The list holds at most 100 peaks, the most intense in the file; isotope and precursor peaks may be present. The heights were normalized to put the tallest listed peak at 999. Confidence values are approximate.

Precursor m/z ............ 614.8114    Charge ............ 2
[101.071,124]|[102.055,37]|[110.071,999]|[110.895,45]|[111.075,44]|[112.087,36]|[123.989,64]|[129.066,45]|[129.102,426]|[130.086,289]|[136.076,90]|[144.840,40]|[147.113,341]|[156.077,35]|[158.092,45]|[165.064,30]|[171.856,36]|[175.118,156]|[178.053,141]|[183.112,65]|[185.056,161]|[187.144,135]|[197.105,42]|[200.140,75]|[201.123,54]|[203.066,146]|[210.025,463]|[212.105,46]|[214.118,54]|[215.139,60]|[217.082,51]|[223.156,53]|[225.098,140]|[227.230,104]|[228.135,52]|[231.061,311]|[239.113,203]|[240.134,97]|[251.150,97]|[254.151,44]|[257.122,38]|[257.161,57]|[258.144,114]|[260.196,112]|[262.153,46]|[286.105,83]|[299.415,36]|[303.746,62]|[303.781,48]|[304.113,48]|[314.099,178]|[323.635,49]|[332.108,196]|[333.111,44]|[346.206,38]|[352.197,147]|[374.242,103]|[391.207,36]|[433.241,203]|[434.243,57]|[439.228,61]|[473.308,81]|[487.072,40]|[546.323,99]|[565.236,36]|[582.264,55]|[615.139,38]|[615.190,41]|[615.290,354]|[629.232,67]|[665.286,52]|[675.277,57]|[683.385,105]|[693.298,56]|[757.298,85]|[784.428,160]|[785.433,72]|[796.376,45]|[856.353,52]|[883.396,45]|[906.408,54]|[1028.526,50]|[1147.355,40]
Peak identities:
| m/z | ion |
|---|---|
| 101.071 | Q immonium |
| 110.071 | H immonium |
| 111.075 | H immonium+i |
| 129.102 | y1-H2O |
| 130.086 | y1-NH3 |
| 147.113 | y1 |
| 183.112 | int. LS-H2O |
| 187.144 | int. TI-CO |
| 201.123 | int. LS |
| 203.066 | a2 |
| 215.139 | int. TI |
| 217.082 | int. DT |
| 223.156 | int. HL-CO |
| 231.061 | b2 |
| 239.113 | int. TH |
| 251.150 | int. HL |
| 257.161 | y2-H2O |
| 258.144 | y2-NH3 |
| 304.113 | a3 |
| 314.099 | b3-H2O |
| 332.108 | b3 |
| 333.111 | b3+i |
| 346.206 | y3 |
| 352.197 | int. ITH |
| 433.241 | y4 |
| 434.243 | y4+i |
| 439.228 | int. THLS |
| 546.323 | y5 |
| 665.286 | b6-H2O |
| 683.385 | y6 |
| 784.428 | y7 |
| 785.433 | y7+i |
| 796.376 | b7 |
Putative IDs:
- DDTITHLSAQK, 0.99
Precursor mass error: -1.0 ppm | Matched intensity: 57% | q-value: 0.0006 | Species: Drosophila melanogaster | Neutral mass: 1227.608 Da | Stretches of unproven order: A9-Q10

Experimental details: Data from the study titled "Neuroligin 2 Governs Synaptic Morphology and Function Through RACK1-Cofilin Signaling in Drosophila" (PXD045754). Sample organism: Drosophila melanogaster. The peptides come from proteins digested with trypsin. MS instrument: Q Exactive | fragmentation: HCD.